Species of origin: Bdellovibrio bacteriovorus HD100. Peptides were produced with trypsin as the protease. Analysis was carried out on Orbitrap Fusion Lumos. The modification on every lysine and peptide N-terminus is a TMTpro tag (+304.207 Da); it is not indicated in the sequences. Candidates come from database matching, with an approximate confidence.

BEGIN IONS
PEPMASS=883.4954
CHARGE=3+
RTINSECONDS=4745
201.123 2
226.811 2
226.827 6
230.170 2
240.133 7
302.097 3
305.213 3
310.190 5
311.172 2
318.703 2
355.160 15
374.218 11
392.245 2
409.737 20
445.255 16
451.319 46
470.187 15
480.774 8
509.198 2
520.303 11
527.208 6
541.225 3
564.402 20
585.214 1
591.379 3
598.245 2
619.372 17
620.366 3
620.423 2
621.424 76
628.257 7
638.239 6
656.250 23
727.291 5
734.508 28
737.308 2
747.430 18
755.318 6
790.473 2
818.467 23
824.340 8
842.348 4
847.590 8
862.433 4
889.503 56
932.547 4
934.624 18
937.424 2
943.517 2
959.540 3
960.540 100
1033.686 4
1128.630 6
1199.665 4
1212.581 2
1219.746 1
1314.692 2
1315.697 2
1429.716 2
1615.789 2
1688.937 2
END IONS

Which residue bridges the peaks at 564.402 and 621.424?
Spacing 57.022 -> glycine (G), residue mass 57.021.

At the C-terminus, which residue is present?
Lysine, written K.

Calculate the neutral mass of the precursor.
Computed: 2647.464 Da. Method: (m/z − 1.00728) × 3.

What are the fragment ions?
- 451.319: y1 +K
- 564.402: y2 +L
- 621.424: y3 +G
- 734.508: y4 +L
- 847.590: y5 +L
- 934.624: y6 +S
- 1033.686: y7 +V
- 1219.746: y9 +GE
- 1688.937: y14
- 392.245: b1 +S
- 520.303: b2 +Q
- 619.372: b3 +V
- 747.430: b4 +Q
- 818.467: b5 +A
- 889.503: b6 +A
- 960.540: b7 +A
- 1128.630: b9 +PA
- 1199.665: b10 +A
- 1314.692: b11 +D
- 1429.716: b12 +D
- 1615.789: b14 +GE
- 943.517: b7-NH3
- 591.379: a3
- 790.473: a5
- 932.547: a7
- 201.123: internal SL
- 240.133: internal AAP
- 302.097: internal ADD
- 311.172: internal AAAP
- 355.160: internal PAAD
- 470.187: internal PAADD
- 527.208: internal PAADDG
- 305.213: cleaved tag
- 1315.697: b11 isotope

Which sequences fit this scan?
SQVQAAAPAADDGEVSLLGLK [99%]

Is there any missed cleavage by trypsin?
It has none.

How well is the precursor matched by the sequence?
Expected m/z 883.4965; deviation -1.3 ppm.